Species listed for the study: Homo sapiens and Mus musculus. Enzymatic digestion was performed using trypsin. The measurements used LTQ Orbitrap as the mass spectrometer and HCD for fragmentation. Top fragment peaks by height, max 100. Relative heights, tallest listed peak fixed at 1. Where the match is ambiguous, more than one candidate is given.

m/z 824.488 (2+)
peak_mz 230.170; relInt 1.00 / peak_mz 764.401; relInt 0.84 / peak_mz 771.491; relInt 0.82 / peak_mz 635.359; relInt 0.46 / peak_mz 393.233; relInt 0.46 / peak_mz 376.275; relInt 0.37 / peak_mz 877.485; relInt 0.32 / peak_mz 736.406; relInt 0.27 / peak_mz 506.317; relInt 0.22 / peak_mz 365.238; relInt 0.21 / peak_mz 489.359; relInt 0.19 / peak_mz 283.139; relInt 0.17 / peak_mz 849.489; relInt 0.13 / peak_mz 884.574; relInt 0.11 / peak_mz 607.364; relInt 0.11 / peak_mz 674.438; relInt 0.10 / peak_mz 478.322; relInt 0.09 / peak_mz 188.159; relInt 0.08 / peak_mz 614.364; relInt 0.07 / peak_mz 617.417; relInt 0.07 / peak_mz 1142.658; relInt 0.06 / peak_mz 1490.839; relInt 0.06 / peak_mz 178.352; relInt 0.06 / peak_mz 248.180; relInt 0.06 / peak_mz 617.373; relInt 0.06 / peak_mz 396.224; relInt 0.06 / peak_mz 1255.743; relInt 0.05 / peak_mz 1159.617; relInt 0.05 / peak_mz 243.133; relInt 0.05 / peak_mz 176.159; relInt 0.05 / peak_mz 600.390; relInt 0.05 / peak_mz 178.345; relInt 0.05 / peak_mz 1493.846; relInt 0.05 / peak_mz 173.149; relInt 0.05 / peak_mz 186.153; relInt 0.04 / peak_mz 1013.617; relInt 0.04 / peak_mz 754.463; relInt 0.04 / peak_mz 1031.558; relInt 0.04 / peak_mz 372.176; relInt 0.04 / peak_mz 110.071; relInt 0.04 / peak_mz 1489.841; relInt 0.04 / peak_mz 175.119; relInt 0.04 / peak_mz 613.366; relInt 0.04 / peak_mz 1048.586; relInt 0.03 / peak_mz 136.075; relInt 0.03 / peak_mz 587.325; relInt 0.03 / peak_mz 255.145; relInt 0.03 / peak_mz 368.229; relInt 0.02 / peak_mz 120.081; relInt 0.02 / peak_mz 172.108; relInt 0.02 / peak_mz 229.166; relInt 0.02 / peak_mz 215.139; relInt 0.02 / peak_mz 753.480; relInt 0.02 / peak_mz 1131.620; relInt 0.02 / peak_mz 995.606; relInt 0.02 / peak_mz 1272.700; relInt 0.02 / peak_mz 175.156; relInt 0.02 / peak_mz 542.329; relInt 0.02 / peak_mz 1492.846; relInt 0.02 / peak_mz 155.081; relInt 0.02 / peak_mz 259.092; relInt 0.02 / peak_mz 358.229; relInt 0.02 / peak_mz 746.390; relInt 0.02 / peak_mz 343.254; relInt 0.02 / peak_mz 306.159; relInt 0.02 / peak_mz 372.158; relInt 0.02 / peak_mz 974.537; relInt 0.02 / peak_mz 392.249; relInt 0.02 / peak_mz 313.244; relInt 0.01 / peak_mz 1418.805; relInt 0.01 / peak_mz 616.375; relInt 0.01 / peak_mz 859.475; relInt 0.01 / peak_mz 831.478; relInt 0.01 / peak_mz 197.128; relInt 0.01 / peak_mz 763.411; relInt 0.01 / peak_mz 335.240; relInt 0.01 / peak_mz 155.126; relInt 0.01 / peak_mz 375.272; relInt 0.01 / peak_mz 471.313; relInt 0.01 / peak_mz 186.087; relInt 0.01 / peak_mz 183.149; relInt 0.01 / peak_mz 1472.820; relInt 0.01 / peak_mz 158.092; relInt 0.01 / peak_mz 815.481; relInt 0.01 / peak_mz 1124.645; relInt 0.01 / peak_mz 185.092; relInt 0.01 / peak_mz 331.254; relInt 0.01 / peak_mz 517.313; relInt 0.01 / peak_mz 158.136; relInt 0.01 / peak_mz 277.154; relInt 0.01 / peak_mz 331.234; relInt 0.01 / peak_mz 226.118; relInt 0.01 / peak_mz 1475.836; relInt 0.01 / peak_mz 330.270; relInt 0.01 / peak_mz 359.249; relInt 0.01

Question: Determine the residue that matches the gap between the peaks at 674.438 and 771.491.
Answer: Measured gap 97.053 versus residue mass 97.053: a match to proline (P).

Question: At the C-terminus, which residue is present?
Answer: It is lysine (K).

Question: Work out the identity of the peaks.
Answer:
376.275 → y1
489.359 → y2
617.417 → y3
674.438 → y4
771.491 → y5
884.574 → y6
1013.617 → y7
1142.658 → y8
1255.743 → y9
393.233 → b1
506.317 → b2
635.359 → b3
764.401 → b4
877.485 → b5
974.537 → b6
1031.558 → b7
1159.617 → b8
1272.700 → b9
359.249 → y1-NH3
600.390 → y3-NH3
754.463 → y5-NH3
995.606 → y7-H2O
1124.645 → y8-H2O
746.390 → b4-H2O
859.475 → b5-H2O
365.238 → a1
478.322 → a2
607.364 → a3
736.406 → a4
849.489 → a5
1131.620 → a8
815.481 → prec-H2O++
155.081 → internal PG
158.092 → internal GQ-CO
186.087 → internal GQ
215.139 → internal LE-CO
243.133 → internal LE
259.092 → internal EE
283.139 → internal PGQ
372.176 → internal LEE
396.224 → internal LPGQ
136.075 → imm Y
230.170 → cleaved tag

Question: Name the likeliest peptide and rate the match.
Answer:
- [+229.1629]-YLEELPGQLK[+229.1629] (confidence 0.99)